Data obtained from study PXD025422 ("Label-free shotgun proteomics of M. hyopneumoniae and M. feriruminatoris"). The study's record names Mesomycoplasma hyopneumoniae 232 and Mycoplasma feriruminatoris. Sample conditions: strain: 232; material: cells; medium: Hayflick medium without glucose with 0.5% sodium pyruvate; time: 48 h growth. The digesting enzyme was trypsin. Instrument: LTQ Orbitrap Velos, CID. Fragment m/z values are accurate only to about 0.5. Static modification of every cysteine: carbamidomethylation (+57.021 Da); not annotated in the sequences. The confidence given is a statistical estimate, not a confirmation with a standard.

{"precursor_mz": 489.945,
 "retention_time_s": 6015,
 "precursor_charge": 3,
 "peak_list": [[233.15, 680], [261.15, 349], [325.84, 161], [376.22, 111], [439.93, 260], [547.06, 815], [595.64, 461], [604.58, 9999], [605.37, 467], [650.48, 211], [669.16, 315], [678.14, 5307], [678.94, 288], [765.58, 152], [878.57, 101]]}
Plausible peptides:
1. IFDTIIDSFIRK 99%
Mods: none | Calculated monoisotopic mass: 1466.8133 Da | Share of listed intensity explained: 93% | Backbone bonds with an ion: 6 of 11 | Source protein: Surface lipoprotein (p65, Q5ZZN0) | Species: Mesomycoplasma hyopneumoniae | Observed mass: 1466.813 Da
Peak identities: 233.15 = a2, 261.15 = b2, 376.22 = b3, 439.93 = y7 2+, 547.06 = y9 2+, 604.58 = y10 2+, 650.48 = y5, 669.16 = y11-H2O 2+, 678.14 = y11 2+, 765.58 = y6, 878.57 = y7